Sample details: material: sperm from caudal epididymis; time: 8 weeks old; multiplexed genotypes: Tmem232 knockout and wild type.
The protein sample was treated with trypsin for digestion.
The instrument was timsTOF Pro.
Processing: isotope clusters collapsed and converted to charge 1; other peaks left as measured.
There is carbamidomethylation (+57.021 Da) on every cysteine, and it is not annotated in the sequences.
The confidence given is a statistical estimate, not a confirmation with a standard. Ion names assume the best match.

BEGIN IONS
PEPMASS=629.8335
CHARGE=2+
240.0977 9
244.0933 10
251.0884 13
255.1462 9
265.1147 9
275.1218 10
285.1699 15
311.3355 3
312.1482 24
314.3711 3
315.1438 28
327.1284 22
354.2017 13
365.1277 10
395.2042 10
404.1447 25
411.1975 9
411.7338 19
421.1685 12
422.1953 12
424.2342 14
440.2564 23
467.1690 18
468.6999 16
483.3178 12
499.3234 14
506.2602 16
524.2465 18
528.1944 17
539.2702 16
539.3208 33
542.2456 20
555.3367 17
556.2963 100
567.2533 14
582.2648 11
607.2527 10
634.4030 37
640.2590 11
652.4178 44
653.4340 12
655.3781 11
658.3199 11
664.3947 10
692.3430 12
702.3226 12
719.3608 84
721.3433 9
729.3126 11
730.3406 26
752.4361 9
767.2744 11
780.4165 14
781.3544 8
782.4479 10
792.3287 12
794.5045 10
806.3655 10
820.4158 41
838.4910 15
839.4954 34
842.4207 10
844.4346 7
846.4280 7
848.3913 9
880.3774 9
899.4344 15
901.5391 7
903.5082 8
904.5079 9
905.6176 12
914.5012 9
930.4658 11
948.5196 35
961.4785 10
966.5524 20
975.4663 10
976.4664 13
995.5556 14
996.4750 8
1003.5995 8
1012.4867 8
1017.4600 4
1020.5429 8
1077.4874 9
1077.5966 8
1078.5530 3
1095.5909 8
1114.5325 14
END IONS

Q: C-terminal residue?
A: That is lysine (K).

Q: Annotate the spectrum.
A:
440.2564  y4
539.3208  y5
652.4178  y6
838.4910  y7
966.5524  y8
1095.5909  y9
421.1685  b3
607.2527  b4
1077.5966  y9-H2O
1078.5530  y9-NH3
404.1447  b3-NH3
702.3226  b5-H2O
265.1147  a2

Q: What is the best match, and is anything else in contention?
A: YEQWIVGVHK - 0.99